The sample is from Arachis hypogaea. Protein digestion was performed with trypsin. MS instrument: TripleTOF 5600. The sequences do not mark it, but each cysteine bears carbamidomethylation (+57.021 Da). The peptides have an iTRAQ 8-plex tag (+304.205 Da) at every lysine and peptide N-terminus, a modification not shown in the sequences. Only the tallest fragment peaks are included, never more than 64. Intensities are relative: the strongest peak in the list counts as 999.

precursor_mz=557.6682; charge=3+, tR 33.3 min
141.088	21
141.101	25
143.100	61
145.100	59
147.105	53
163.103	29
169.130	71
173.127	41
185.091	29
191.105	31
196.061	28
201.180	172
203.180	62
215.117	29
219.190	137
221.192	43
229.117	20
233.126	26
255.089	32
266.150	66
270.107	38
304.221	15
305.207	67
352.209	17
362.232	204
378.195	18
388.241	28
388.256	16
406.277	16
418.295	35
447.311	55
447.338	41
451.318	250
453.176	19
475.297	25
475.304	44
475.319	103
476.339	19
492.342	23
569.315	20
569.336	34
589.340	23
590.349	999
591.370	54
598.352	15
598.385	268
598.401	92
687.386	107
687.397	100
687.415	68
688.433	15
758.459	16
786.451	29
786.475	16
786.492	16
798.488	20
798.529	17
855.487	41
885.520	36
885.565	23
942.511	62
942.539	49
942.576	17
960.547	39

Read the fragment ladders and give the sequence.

Neutral precursor mass: 1669.983 Da, from m/z 557.6682 at charge 3+.

y ladder from the C-terminus, baseline water + proton = 19.018:
y1 451.318: +432.300 = K(+304.21)
y2 598.385: +147.067 = F
y4 798.488: +200.103 = a gap (could be L/I + S, or T + V, in either order)
y5 885.520: +87.032 = S
From the last y ion to the whole peptide (MH+): 785.47 = a gap, left open

Beginning at a proton (1.007), read the b ions from the N-terminus:
b1 362.232: +361.225 = G with the terminal +304.21
b2 475.319: +113.087 = L/I
b3 590.349: +115.030 = D
b4 687.397: +97.048 = P
b5 786.475: +99.078 = V
b7 960.547: +174.072 = a gap consistent with S + S
Remainder from the last b ion to MH+ minus water: 692.43 = a gap, left open

Between the cleavages of b 960.547 and y 798.488, by the precursor mass: 87.04 = S
Between the cleavages of b 960.547 and y 598.385, by the precursor mass: 113.07 = L/I

Peptide matched to the spectrum: GLDPVSSIFK, computed mass 1669.986 Da. The ladders do not distinguish L from I.

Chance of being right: 99%
Fragment annotation:
mz,ion
229.117,int LD
362.232,b1
451.318,y1
475.319,b2
590.349,b3
598.385,y2
687.397,b4
786.475,b5
798.488,y4
855.487,b6-H2O
885.520,y5
942.511,b7-H2O
960.547,b7